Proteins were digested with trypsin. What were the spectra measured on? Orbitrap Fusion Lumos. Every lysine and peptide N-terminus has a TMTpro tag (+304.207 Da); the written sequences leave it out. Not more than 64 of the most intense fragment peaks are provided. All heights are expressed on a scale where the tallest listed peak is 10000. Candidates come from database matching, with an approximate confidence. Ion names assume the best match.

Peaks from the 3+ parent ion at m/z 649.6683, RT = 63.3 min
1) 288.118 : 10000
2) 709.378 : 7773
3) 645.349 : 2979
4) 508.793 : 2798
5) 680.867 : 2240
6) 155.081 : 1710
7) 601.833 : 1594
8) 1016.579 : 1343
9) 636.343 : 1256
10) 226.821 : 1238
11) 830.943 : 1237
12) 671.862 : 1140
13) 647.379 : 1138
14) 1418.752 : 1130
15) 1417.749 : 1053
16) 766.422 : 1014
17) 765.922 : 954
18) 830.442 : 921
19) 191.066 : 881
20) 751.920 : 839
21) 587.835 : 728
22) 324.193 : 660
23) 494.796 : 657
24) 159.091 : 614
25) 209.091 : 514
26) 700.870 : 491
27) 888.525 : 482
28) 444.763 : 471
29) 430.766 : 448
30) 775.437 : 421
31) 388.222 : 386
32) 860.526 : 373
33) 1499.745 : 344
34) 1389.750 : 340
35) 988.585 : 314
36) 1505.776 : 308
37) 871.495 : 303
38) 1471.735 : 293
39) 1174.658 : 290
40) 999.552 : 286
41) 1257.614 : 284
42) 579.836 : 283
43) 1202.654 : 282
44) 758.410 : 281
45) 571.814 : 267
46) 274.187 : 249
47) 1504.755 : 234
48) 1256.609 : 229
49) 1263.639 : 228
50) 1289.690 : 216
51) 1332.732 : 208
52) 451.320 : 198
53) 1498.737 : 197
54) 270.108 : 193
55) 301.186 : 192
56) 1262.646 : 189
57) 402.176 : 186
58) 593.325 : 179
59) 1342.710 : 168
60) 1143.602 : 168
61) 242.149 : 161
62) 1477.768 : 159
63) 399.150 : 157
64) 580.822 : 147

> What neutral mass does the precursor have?
1945.983 Da = 3 × (m/z − 1.00728).

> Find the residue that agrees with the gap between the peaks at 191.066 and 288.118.
The gap amounts to 97.052; the matching residue is proline (P) at residue mass 97.053.

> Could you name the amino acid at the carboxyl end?
D, aspartate.

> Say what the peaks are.
y2 (191.066); y3 (288.118); b3 (647.379); b3++ (324.193); b4 (775.437); b4++ (388.222); b5 (888.525); b5++ (444.763); b6 (1016.579); b6++ (508.793); b7 (1202.654); b7++ (601.833); b8 (1289.690); b8++ (645.349); b9++ (680.867); b10 (1417.749); b10++ (709.378); b11++ (765.922); b12++ (830.442); y3-H2O (270.108); y4-H2O (399.150); b4-NH3 (758.410); b5-NH3 (871.495); b6-NH3 (999.552); b7-NH3++ (593.325); b8-H2O++ (636.343); b9-H2O (1342.710); b9-H2O++ (671.862); b10-NH3++ (700.870); a5 (860.526); a6 (988.585); a7 (1174.658); a10 (1389.750); int(PG) (155.081); int(QI) (242.149); int(QWS) (402.176); Imm-W (159.091); b11++ isotope (766.422); b12++ isotope (830.943); b10 isotope (1418.752)

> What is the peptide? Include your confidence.
RADQIQWSAGIEPGD
Estimated probability: 99%

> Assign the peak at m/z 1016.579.
The m/z 1016.579 peak is b6, meaning the first 6 residues (RADQIQ), charge 1+.

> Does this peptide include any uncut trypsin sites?
Total missed: 1 (after R1).